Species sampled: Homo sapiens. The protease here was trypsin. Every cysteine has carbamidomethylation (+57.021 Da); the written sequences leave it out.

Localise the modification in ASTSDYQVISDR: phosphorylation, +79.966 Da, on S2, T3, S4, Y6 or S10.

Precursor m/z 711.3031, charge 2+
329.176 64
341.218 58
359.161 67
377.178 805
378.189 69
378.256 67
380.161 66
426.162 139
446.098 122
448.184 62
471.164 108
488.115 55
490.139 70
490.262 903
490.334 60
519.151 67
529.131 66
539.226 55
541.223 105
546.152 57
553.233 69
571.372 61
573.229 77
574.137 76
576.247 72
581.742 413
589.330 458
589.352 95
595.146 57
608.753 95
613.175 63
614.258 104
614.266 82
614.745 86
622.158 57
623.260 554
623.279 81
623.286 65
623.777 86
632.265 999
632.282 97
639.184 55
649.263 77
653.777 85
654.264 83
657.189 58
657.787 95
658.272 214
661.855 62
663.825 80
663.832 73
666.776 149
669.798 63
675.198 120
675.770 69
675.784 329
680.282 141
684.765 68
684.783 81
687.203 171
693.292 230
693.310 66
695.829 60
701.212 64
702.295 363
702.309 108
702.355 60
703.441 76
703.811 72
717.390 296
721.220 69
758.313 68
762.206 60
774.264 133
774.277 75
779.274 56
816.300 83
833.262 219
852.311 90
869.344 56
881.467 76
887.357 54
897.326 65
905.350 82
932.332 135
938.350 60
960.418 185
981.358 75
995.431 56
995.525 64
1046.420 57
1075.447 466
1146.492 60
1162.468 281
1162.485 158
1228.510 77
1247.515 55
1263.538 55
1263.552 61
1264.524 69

Looking at y7 at 960.418 and y8 at 1075.447, the match is with Y6, not with S4. The ion evidence from y9++ at 581.742, y7 at 960.418 and y8 at 1075.447 matches a modified Y6 and not a modification on T3. Agreement with y9++ at 581.742, y10++ at 632.265 and y8 at 1075.447 is found for Y6 but not for S2. ASTSDY(ph)QVISDR, with Y6 as the site.

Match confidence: almost certain
Ion assignments:
ion	m/z
y10++	632.265
y4	490.262
y3	377.178
y10-H2O++	623.260
y8	1075.447
y5	589.330
y9++	581.742
parent-H2O++	702.295
y11++	675.784
y6	717.390
b7	833.262
y7	960.418
b6-H2O	687.203
y9	1162.485
y11-H2O++	666.776
b8	932.332
int(SDY(ph))	446.098
int(Y(ph)QV)	471.164
y9-NH3++	573.229
int(QVI)	341.218
y10	1263.538